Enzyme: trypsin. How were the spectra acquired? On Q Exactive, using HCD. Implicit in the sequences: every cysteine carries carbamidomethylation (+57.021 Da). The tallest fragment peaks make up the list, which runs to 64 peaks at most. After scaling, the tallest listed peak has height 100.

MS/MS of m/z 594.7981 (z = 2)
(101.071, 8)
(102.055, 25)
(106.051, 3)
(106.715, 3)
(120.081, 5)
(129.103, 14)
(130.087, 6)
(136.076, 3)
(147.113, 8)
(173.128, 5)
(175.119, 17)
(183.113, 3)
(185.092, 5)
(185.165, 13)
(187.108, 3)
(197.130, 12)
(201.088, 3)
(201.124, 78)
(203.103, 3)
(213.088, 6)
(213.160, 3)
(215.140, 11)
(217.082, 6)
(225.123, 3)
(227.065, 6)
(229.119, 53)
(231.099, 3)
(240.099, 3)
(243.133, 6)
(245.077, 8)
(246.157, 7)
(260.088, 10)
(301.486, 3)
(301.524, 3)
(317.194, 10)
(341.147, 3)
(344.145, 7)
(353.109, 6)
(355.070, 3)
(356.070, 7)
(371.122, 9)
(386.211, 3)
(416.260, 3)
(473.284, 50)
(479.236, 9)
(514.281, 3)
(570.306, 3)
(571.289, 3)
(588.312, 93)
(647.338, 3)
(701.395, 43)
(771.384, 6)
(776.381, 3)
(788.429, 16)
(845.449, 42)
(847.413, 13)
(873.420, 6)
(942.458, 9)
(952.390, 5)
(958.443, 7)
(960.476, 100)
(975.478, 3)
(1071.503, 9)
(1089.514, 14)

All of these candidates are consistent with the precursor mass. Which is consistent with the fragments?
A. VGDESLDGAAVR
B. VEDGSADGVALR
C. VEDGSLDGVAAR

C - VEDGSLDGVAAR. Match counts for b and y ions: 7 for A, 8 for B and 13 for C.

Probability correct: 99%
Assigned peaks: 175.12 = y1; 246.16 = y2; 317.19 = y3; 416.26 = y4; 473.28 = y5; 588.31 = y6; 701.40 = y7; 788.43 = y8; 845.45 = y9; 960.48 = y10; 1089.51 = y11; 229.12 = b2; 344.15 = b3; 570.31 = y6-H2O; 571.29 = y6-NH3; 942.46 = y10-H2O; 1071.50 = y11-H2O; 201.12 = a2; 217.08 = ED-CO internal; 227.07 = ED-H2O internal; 245.08 = ED internal; 260.09 = DGS internal; 102.06 = E immonium